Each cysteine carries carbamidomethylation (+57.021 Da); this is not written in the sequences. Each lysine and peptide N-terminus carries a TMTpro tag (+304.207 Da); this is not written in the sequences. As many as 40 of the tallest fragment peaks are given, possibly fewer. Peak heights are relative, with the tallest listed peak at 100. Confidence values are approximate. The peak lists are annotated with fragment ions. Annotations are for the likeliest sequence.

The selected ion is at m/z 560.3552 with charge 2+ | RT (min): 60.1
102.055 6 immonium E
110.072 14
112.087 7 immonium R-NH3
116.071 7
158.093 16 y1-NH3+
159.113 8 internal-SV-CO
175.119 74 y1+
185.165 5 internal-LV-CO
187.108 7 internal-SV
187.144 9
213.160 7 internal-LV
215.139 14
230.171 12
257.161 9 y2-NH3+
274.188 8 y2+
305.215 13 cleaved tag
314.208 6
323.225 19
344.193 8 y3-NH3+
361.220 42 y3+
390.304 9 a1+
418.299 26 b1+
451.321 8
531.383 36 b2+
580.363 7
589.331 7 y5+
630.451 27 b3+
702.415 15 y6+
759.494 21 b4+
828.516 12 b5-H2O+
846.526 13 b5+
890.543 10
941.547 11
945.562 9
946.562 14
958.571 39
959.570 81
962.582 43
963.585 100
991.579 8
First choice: LLVESVR, probability 0.99
PTMs: only the fixed ones; Molecular formula: C44[13C]7H91N11[15N]2O14; Theoretical neutral mass: 1118.6984 Da; Precursor error: -2.3 ppm; Matched intensity: 48%; Protein: CAP-Gly domain-containing linker protein 2 (CLIP2, Q9UDT6); Location: 419-425; Neutral mass: 1118.696 Da

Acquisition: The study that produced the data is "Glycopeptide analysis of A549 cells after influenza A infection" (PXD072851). The sample: organism: Homo sapiens; influenza A virus; strain: A549; material: cells; fraction: F14. Protease: trypsin. How were the ions fragmented? By HCD.